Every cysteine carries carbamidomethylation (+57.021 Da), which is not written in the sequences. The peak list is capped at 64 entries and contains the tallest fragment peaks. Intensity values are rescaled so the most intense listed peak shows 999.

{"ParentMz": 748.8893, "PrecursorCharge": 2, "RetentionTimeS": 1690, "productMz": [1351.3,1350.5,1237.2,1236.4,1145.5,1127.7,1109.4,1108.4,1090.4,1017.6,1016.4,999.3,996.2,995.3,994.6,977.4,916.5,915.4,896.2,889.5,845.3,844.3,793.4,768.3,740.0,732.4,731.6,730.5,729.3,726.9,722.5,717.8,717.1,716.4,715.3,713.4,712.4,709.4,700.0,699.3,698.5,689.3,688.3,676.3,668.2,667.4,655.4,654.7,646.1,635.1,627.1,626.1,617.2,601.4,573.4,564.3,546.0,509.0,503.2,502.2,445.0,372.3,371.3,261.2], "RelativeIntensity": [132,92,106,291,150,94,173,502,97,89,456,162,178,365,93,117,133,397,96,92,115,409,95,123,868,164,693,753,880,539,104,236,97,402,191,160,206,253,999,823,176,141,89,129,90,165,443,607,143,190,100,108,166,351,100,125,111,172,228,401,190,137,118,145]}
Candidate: TSYETADKVLQNK [very high]
PTMs: none; Monoisotopic mass: 1495.7518 Da; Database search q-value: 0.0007; Protein match: Calpain-7 (CAPN7, Q9Y6W3); Residues: 123-135; Observed mass: 1495.764 Da; Residues whose order the peaks leave open: none
Ions assigned:
261.2 → y2+
502.2 → y4+
509.0 → y9++
564.3 → b5-H2O+ or y10-H2O++
573.4 → y10++
601.4 → y5+
635.1 → b6-H2O+
654.7 → y11++
698.5 → y12++
712.4 → y6-NH3+
729.3 → y6+
740.0 → prec-H2O++
768.3 → b7+
844.3 → y7+
845.3 → y7+ isotope
896.2 → b8+
915.4 → y8+
916.5 → y8+ isotope
977.4 → b9-H2O+
995.3 → b9+
996.2 → b9+ isotope
1016.4 → y9+
1017.6 → y9+ isotope
1090.4 → b10-H2O+
1108.4 → b10+
1109.4 → b10+ isotope
1145.5 → y10+
1236.4 → b11+
1237.2 → b11+ isotope
1350.5 → b12+

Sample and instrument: The sample derives from Homo sapiens. The sample: material: cultured cells; health: colorectal cancer; mixed cell lines: SW480 (non-metastatic) and SW620 (metastatic). The sample was digested using trypsin. These spectra were measured on LTQ Orbitrap Velos. Fragment m/z values are accurate only to about 0.5.